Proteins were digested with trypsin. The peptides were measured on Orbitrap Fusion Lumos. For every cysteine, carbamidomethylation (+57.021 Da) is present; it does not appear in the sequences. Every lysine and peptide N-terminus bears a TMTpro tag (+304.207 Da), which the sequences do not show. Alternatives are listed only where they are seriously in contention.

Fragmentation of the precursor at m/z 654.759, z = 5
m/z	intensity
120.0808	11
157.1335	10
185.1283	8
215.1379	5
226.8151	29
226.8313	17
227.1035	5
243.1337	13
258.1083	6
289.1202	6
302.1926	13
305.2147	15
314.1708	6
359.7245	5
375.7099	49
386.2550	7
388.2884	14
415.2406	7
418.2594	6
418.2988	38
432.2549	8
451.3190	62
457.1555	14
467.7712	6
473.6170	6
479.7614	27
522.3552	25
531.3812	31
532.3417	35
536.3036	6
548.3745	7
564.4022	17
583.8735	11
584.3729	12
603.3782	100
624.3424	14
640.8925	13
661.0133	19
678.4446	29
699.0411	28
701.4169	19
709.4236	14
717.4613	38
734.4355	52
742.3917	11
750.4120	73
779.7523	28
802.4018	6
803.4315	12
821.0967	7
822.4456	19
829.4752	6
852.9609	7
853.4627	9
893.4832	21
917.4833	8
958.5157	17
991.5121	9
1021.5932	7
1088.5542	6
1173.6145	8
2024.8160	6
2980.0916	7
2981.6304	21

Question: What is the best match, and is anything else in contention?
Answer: GLGAM(ox)IAIELFEDGDHNKPDAK
Confidence in the match: firm, 98%

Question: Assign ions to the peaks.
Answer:
mz,ion
603.3782,b4
750.4120,b5
451.3190,y1
734.4355,y4
532.3417,b3
522.3552,y2
661.0133,y12³⁺
305.2147,intact tag
709.4236,y7²⁺
640.8925,y6²⁺
584.3729,y5²⁺+i
120.0808,immonium F
583.8735,y5²⁺
853.4627,y10²⁺+i
917.4833,y11²⁺
852.9609,y10²⁺
314.1708,int. AIE

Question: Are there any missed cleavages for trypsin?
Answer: Count: 0.

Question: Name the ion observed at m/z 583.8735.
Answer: m/z 583.8735 is identified as y5²⁺, representing the last 5 residues (KPDAK), charge 2+.

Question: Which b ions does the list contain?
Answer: b3, b4 and b5.

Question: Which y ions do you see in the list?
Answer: y1, y2, y4, y5, y6, y7, y10, y11 and y12.